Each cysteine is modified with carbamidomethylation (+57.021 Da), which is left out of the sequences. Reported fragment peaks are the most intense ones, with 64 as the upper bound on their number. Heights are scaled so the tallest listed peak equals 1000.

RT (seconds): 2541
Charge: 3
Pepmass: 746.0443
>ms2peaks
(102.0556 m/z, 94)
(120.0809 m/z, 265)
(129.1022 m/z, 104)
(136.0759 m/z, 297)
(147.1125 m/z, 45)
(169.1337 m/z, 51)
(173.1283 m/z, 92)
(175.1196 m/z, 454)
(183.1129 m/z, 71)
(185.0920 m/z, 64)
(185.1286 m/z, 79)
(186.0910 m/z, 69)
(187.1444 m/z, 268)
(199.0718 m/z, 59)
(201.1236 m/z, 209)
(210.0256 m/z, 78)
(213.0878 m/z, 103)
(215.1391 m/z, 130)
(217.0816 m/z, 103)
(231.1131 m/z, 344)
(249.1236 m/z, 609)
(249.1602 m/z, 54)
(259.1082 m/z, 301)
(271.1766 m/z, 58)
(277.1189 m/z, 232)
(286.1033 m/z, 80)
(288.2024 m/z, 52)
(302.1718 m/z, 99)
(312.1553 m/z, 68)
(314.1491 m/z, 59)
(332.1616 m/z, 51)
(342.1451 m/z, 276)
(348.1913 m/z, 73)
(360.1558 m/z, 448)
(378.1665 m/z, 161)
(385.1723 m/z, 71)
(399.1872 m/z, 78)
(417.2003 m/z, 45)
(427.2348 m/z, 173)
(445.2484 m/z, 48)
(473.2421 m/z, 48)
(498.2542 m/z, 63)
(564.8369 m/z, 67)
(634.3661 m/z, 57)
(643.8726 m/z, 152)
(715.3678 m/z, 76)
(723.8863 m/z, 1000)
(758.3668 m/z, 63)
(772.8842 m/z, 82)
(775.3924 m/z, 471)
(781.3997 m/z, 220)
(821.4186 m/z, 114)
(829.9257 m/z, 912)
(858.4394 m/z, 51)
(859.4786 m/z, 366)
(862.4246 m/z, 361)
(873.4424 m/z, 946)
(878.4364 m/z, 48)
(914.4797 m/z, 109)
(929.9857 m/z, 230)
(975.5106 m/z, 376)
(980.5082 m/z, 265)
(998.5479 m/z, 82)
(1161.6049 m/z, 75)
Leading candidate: EFTISPDCGTIRPQGFAAIR (0.99)
PTMs: only the fixed ones | Molecular formula: C98H154N28O30S | Backbone bonds with an ion: 12 of 19 | Species: Homo sapiens
Assigned peaks:
175.1196	y1
288.2024	y2
634.3661	y6
859.4786	y8
564.8369	y10++
643.8726	y12++
723.8863	y13++
781.3997	y14++
829.9257	y15++
873.4424	y16++
929.9857	y17++
980.5082	y18++
277.1189	b2
378.1665	b3
271.1766	y2-NH3
998.5479	y9-NH3
715.3678	y13-NH3++
772.8842	y14-NH3++
821.4186	y15-NH3++
259.1082	b2-H2O
360.1558	b3-H2O
473.2421	b4-H2O
102.0556	a1
249.1236	a2
173.1283	IS-CO internal
183.1129	IS-H2O internal
185.0920	SP internal
185.1286	AI internal
187.1444	TI-CO internal
201.1236	IS internal
213.0878	PD internal
215.1391	TI internal
302.1718	TIS internal
120.0809	immonium F

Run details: Species of origin: Homo sapiens. Experimental condition: material: ejaculated spermatozoa. The proteins underwent trypsin digestion. Method used for fragmentation: HCD.